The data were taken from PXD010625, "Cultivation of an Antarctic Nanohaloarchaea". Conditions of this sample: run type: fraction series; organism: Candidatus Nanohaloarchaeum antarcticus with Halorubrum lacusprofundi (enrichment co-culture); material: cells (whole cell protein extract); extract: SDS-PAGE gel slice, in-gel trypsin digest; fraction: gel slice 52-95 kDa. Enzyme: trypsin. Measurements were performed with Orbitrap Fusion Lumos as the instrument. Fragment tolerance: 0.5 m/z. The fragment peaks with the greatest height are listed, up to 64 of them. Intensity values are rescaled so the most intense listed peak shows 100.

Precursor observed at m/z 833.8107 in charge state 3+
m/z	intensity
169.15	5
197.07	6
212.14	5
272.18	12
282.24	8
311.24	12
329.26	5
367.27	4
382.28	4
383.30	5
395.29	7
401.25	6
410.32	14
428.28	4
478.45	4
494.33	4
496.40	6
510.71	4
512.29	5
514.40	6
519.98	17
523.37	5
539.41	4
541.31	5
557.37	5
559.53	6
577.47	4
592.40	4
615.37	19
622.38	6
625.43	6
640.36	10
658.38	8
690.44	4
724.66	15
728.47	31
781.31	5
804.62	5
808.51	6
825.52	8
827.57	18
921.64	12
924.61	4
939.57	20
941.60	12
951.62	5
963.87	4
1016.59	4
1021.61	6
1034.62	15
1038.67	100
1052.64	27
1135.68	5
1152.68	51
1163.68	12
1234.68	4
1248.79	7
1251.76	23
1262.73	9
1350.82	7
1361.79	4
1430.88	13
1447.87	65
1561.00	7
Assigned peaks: {"y(2)": 272.18, "y(3)": 401.25, "y(4)": 514.40, "y(5)": 615.37, "y(6)": 728.47, "y(7)": 827.57, "y(8)": 941.60, "y(9)": 1038.67, "y(9)++": 519.98, "y(10)": 1152.68, "y(11)": 1251.76, "y(12)": 1350.82, "y(13)": 1447.87, "y(13)++": 724.66, "y(14)": 1561.00, "b(4)": 329.26, "b(5)": 428.28, "b(6)": 557.37, "b(7)": 658.38, "b(10)": 939.57, "b(11)": 1052.64, "b(13)": 1248.79, "y(3)-H2O": 383.30, "y(4)-H2O": 496.40, "y(8)-NH3": 924.61, "y(9)-NH3": 1021.61, "y(10)-NH3": 1135.68, "y(11)-NH3": 1234.68, "y(13)-NH3": 1430.88, "b(4)-H2O": 311.24, "b(5)-H2O": 410.32, "b(6)-H2O": 539.41, "b(7)-H2O": 640.36, "b(9)-H2O": 808.51, "b(11)-H2O": 1034.62, "y(17)++ or b(10)-H2O": 921.64}
Likeliest peptide: AGVTVETPALLPVVNPNVLTIEPR (99%)
Modified residues: none
Molecular formula: C113H191N29O34
Cleavages seen: 17 of 23
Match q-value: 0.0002